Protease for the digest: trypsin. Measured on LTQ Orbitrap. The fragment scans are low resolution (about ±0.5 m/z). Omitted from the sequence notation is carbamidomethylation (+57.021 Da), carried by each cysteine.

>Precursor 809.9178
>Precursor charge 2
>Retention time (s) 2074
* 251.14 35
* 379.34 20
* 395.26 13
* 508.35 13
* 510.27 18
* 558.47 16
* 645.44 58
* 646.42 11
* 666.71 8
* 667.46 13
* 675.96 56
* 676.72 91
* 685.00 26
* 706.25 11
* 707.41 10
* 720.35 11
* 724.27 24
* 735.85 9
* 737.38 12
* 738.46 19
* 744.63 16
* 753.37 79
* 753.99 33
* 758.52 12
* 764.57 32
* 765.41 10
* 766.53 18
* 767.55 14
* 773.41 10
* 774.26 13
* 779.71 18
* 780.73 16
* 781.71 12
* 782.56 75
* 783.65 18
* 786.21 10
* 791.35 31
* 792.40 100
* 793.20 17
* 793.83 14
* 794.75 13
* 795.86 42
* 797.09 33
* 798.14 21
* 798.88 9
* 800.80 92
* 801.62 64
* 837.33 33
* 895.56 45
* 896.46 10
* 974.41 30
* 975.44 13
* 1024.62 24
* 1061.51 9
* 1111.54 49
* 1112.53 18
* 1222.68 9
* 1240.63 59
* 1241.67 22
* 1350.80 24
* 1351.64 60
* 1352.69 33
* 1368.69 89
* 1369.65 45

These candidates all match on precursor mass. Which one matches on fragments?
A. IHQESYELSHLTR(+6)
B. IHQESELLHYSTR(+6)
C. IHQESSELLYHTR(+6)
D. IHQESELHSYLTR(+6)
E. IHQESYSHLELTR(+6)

Pick D, IHQESELHSYLTR(+6). Matches among the b and y ions: 11 for A, 13 for B, 9 for C, 18 for D and 12 for E.

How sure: very strong
Interpreted peaks: 395.26 y3 +LTR(+6), 558.47 y4 +Y, 645.44 y5 +S, 782.56 y6 +H, 895.56 y7 +L, 1024.62 y8 +E, 1111.54 y9 +S, 1240.63 y10 +E, 1368.69 y11 +Q, 685.00 y11^2, 753.37 y12^2 +H, 251.14 b2 +IH, 379.34 b3 +Q, 508.35 b4 +E, 724.27 b6 +SE, 837.33 b7 +L, 974.41 b8 +H, 1061.51 b9 +S, 1222.68 y10-18, 706.25 b6-18, 800.80 p-18^2, 646.42 y5 isotope, 783.65 y6 isotope, 896.46 y7 isotope, 975.44 b8 isotope, 1112.53 y9 isotope, 1241.67 y10 isotope, 1369.65 y11 isotope